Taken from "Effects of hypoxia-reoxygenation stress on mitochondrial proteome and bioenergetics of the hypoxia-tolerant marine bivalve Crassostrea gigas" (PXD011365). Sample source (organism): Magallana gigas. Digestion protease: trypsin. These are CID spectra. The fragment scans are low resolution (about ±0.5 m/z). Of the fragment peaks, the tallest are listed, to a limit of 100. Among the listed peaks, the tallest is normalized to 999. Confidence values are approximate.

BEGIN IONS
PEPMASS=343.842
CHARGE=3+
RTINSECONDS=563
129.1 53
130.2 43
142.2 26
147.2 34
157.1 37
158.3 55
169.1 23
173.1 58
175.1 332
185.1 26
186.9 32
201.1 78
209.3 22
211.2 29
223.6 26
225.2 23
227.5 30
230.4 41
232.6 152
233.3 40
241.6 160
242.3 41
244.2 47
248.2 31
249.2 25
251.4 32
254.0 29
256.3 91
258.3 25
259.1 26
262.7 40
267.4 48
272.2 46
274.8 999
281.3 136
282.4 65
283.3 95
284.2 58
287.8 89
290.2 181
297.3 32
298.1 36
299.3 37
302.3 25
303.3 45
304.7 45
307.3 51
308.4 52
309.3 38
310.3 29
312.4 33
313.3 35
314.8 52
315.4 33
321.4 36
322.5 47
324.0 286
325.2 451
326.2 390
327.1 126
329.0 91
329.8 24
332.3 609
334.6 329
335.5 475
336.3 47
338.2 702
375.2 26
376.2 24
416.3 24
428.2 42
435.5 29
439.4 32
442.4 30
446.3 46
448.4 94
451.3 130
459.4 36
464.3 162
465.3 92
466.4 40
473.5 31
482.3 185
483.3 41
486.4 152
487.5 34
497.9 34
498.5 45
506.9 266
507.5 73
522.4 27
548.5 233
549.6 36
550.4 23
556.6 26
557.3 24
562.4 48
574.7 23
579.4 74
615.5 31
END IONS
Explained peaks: 175.1 is y1 +R | 338.2 is y2 +Y | 451.3 is y3 +L | 274.8 is y4^2 +P | 482.3 is b4 | 241.6 is b4^2 | 290.2 is b5^2 +P | 232.6 is b4-H2O^2 | 281.3 is b5-H2O^2 | 325.2 is a3 | 483.3 is b4 iso1
Candidate: QHSEPLYR
Match probability: 85%
Competing matches: anything else - 15%
Cleavages seen: 4 of 7 | Protein: NADH dehydrogenase [ubiquinone] 1 alpha subcomplex subunit 5 (A0A8W8L022) | Protein positions: 48-55 | Protein's organism: Magallana gigas